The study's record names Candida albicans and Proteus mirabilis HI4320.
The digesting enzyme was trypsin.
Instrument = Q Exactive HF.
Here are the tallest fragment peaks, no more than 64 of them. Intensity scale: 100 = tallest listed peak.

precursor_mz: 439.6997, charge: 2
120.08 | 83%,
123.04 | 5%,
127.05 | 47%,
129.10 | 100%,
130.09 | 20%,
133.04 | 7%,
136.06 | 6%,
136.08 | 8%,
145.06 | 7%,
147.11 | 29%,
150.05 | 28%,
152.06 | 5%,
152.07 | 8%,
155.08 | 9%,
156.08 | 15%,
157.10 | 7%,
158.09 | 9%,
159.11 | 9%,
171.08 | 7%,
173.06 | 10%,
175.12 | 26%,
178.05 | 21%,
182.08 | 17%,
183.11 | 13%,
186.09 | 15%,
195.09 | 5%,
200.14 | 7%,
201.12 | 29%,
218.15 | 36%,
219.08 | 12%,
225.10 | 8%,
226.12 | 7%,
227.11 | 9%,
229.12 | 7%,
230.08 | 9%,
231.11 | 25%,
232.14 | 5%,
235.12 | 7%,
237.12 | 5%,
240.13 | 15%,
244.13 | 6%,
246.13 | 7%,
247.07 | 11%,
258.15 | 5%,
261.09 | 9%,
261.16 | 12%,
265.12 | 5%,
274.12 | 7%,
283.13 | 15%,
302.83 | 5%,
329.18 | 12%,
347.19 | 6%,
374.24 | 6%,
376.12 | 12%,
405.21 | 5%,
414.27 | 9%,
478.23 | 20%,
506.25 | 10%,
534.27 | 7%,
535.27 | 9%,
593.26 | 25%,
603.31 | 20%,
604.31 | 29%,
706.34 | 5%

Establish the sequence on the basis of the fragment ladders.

The precursor is at m/z 439.6997, its charge is 2+, and its neutral mass is 877.385 Da.

y fragments, read from the C-terminus, starting with one water and one proton (19.018):
y1 147.11: +128.09 = K
y2 218.15: +71.04 = A
y3 347.19: +129.04 = E
y4 478.23: +131.04 = M
y5 593.26: +115.03 = D
y6 706.34: +113.08 = L/I
What remains between the final y ion and the whole peptide (MH+)? 172.05 = a gap that may be D + G (this step gives no order)

These singly charged ions give only part of the sequence: (172.05 Da)LDMEAK. Read L as L or I.

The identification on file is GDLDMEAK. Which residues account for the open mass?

172.05 Da is GD, whose residues add up to 172.048.
Peptide mass: 877.385 Da (calculated).

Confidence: 0.99
Assignments:
mz,ion
129.10,y1-H2O
130.09,y1-NH3
145.06,a2
147.11,y1
173.06,b2
200.14,y2-H2O
201.12,y2-NH3
218.15,y2
258.15,a3
329.18,y3-H2O
347.19,y3
376.12,internal DME
478.23,y4
593.26,y5
706.34,y6